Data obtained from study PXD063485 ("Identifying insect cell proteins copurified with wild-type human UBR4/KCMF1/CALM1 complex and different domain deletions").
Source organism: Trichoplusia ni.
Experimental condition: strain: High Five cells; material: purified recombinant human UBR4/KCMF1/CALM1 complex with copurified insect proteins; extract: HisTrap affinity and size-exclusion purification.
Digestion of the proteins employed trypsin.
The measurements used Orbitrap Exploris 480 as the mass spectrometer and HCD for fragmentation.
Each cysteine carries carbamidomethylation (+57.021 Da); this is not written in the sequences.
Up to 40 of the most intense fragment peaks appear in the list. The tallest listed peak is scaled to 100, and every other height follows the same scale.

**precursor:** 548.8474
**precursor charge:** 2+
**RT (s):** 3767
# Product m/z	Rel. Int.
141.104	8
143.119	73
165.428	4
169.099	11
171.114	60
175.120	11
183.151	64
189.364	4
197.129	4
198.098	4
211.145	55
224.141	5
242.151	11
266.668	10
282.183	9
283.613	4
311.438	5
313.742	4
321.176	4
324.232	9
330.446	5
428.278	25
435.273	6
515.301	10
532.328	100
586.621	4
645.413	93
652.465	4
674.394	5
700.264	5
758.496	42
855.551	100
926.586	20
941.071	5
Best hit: GIAPILPLFR (99%)
Modified residues: none
Formula: C54H89N13O11
Intensity explained: 91%
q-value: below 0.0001
Residues whose order the peaks leave open: G1-I2, L8-F9
Identified fragments: [(141.104, "int. AP-CO"), (143.119, "a2"), (169.099, "int. AP"), (171.114, "b2"), (175.120, "y1"), (183.151, "int. PI-CO"), (211.145, "int. PI"), (224.141, "b3-H2O"), (242.151, "b3"), (282.183, "int. IAP"), (324.232, "int. PIL"), (428.278, "y7(2+)"), (435.273, "y3"), (515.301, "y4-NH3"), (532.328, "y4"), (645.413, "y5"), (758.496, "y6"), (855.551, "y7"), (926.586, "y8")]